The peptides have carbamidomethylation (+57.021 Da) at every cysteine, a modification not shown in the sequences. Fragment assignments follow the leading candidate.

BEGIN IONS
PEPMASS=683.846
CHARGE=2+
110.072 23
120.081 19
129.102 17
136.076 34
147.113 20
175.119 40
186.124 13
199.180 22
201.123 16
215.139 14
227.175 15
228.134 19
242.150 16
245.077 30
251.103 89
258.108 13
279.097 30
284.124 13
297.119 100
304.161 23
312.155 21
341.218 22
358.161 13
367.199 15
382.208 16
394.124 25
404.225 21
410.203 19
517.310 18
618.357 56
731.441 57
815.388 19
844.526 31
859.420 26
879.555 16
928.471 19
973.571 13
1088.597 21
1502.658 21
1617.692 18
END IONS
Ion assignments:
m/z 136.076: imm(Y)
m/z 175.119: y1
m/z 199.180: internal LL-28
m/z 201.123: internal LS
m/z 215.139: internal LT
m/z 227.175: internal LL
m/z 245.077: internal DE
m/z 251.103: a2
m/z 279.097: b2
m/z 358.161: internal DEL
m/z 394.124: b3
m/z 404.225: y4
m/z 517.310: y5
m/z 618.357: y6
m/z 731.441: y7
m/z 844.526: y8
m/z 973.571: y9
m/z 1088.597: y10
Peptide candidates:
* DYDELLTLSAAR (prob. 99%)
Modified residues: none
Formula: C59H95N15O22
Calculated mass: 1365.6776 Da
Backbone bonds with an ion: 8 of 11
Taxon: Spodoptera frugiperda

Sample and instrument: Species in the dataset: Spodoptera frugiperda and Trichoplusia ni. Protease: trypsin. Where isotope peaks gave a fragment's charge, it was converted to its singly charged m/z.